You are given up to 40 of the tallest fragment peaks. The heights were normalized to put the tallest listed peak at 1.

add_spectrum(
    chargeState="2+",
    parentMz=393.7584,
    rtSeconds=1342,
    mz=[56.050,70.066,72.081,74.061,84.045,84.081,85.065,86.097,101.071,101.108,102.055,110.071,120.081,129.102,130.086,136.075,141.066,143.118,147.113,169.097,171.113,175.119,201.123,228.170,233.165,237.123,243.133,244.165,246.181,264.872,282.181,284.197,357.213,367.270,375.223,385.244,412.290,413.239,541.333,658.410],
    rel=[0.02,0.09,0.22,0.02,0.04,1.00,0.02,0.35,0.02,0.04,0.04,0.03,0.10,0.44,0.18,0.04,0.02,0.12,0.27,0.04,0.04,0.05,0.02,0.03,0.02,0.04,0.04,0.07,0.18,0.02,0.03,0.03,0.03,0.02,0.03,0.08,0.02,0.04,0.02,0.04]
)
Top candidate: KGLIEVK, strong
Modified residues: none; Chemical formula: C36H67N9O10; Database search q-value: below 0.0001; Taxon: Homo sapiens; Neutral mass: 785.502 Da; Order not shown by the fragments: G2-I4
Annotated peaks:
| m/z | ion |
|---|---|
| 72.081 | immonium V |
| 84.045 | immonium E-H2O |
| 84.081 | immonium K-NH3 |
| 86.097 | immonium L/I |
| 101.108 | a1 |
| 102.055 | immonium E |
| 129.102 | y1-H2O |
| 130.086 | y1-NH3 |
| 147.113 | y1 |
| 169.097 | b2-NH3 |
| 228.170 | y2-H2O |
| 246.181 | y2 |
| 282.181 | b3-NH3 |
| 284.197 | int(GLI) |
| 357.213 | y3-H2O |
| 375.223 | y3 |
| 385.244 | parent-NH3++ |
| 412.290 | b4 |
| 413.239 | int(GLIE) |
| 541.333 | b5 |
| 658.410 | y6 |

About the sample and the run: Material from Homo sapiens was analysed. Conditions of this sample: material: brain tissue, Brodmann area 39; extract: sarkosyl-insoluble fraction; clinical group: corticobasal degeneration. Digestion of the proteins employed trypsin. Setup: Q Exactive HF, HCD.